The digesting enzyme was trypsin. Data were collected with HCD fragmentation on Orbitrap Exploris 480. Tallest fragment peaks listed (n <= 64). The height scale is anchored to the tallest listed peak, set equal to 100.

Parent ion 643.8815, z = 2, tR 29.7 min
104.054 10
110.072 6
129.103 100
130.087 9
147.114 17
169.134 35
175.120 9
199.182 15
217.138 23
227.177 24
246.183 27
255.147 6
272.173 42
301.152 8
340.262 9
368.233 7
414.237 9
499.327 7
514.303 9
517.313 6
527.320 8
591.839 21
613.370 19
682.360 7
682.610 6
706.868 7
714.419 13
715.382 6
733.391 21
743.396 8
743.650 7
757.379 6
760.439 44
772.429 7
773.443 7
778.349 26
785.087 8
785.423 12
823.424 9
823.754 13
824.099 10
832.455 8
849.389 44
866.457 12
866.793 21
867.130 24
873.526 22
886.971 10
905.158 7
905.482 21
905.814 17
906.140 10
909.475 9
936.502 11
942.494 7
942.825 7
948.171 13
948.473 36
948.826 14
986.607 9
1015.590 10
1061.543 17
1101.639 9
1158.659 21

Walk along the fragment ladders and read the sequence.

The precursor's neutral mass is 1285.748 Da, given m/z 643.8815 and charge 2+.

y-ion ladder, read starting at the C-terminus, from H2O plus a proton (19.018):
y1 175.120: +156.102 = R
y2 272.173: +97.053 = P
y4 514.303: +242.130 = perhaps E + L/I, or K + N (order unknown)
y5 613.370: +99.067 = V
y6 760.439: +147.069 = F
y7 873.526: +113.087 = L/I
y8 986.607: +113.081 = L/I
y9 1101.639: +115.032 = D
y10 1158.659: +57.020 = G
Intact peptide (MH+) less the final y ion: 128.10 = K

Here is the b series, read from the N-terminus and starting from a proton (1.007):
b(n) 301.152: +300.145 = residues left unassigned
b(n) 414.237: +113.085 = L/I
b(n) 527.320: +113.083 = L/I
b(n) 1015.590: +488.270 = residues left unassigned
Difference between MH+ less water and the last b ion: 253.16 = perhaps P + R (order unknown)

Sequence with mass gaps: KGDLLFV<242.130>PR. L stands for leucine or isoleucine, which have the same mass.

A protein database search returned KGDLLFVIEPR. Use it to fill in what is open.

The gap of 242.130 is IE, calculated 242.127.
Calculated mass 1285.739 Da; observed 1285.748 Da.

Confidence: 0.99
Matched peaks:
  175.120 y1
  272.173 y2
  514.303 y4
  613.370 y5
  760.439 y6
  873.526 y7
  986.607 y8
  1101.639 y9
  1158.659 y10
  301.152 b3
  414.237 b4
  527.320 b5
  1015.590 b9
  255.147 y2-17
  499.327 a5